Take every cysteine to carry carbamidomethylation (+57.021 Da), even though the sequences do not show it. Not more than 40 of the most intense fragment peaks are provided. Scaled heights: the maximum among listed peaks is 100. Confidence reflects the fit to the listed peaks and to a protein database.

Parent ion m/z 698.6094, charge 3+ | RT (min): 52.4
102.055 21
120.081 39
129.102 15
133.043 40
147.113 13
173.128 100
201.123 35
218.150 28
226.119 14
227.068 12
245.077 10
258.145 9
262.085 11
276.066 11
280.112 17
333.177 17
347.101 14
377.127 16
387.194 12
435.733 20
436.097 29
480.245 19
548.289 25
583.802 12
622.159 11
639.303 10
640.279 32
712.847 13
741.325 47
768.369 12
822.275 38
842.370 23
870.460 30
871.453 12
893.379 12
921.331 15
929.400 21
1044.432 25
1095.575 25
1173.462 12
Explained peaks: 147.113 = y1, 218.150 = y2, 333.177 = y3, 480.245 = y4, 640.279 = y5, 741.325 = y6, 842.370 = y7, 929.400 = y8, 1044.432 = y9, 1173.462 = y10, 201.123 = b2, 258.145 = b3, 822.275 = b7, 129.102 = y1-18, 173.128 = a2, 227.068 = internal ED-18, 245.077 = internal ED, 262.085 = internal TC, 276.066 = internal CD, 347.101 = internal GEC, 436.097 = internal CCD, 102.055 = imm E, 120.081 = imm F, 133.043 = imm C(cam)
Hits:
1) SLGECCDVEDSTTCFN(+0.98)AK: 0.99
Modifications: deamidation on N16
Chemical formula: C82H128N22O36S3
Calculated mass: 2092.8024 Da
Precursor mass error: +1.9 ppm
Share of listed intensity explained: 71%
Cleavages seen: 13 of 17
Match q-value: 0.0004
Protein's organism: Homo sapiens
Observed mass: 2092.806 Da
Order not shown by the fragments: S1-L2, E4-D7

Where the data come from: Derived from Homo sapiens. Sample conditions: material: synovial fluid; clinical group: knee osteoarthritis. enzyme=trypsin. The instrument was Q Exactive HF-X, and the fragmentation method was HCD.